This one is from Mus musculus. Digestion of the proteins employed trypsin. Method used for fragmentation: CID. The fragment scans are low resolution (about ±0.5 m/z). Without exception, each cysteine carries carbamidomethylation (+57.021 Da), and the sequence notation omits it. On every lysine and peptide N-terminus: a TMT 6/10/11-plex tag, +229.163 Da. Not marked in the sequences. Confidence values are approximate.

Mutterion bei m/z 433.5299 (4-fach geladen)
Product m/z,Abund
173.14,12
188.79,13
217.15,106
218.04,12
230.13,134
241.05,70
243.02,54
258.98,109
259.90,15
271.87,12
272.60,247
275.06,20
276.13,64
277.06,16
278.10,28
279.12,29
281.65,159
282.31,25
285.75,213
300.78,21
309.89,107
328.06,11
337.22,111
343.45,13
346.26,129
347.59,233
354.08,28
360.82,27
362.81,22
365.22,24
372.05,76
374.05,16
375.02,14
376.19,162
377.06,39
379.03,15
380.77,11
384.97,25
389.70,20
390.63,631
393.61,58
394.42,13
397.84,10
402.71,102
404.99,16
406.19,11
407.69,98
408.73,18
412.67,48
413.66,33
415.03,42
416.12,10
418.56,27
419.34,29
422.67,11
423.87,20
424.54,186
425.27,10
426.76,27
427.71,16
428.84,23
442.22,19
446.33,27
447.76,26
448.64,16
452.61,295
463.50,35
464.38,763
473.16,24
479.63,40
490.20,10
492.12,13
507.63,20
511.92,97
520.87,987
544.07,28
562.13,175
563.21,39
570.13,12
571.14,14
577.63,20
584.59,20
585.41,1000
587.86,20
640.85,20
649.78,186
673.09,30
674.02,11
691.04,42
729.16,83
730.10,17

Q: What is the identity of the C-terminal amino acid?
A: Lysine (K).

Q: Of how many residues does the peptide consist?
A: It has 9 residues.

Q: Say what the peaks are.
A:
  376.19 y1
  217.15 y2²⁺
  562.13 y3
  281.65 y3²⁺
  346.26 y4²⁺
  402.71 y5²⁺
  407.69 b3²⁺
  464.38 b4²⁺
  520.87 b5²⁺
  585.41 b6²⁺
  649.78 b7²⁺
  337.22 y4-H2O²⁺
  511.92 b5-H2O²⁺
  377.06 y1 isotope
  563.21 y3 isotope

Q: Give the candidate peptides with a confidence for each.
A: KNIILEEGK
Match probability: 99%
Close rivals: nothing close

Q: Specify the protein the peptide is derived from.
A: Cofilin-1 (Cfl1, P18760), residues 45 to 53.

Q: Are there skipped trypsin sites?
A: Yes: after K1 (1 in all).

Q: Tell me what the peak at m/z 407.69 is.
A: m/z 407.69 is due to b3²⁺, that is, the first 3 residues (KNI), charge 2+.

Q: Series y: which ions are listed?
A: y1, y2, y3, y4 and y5.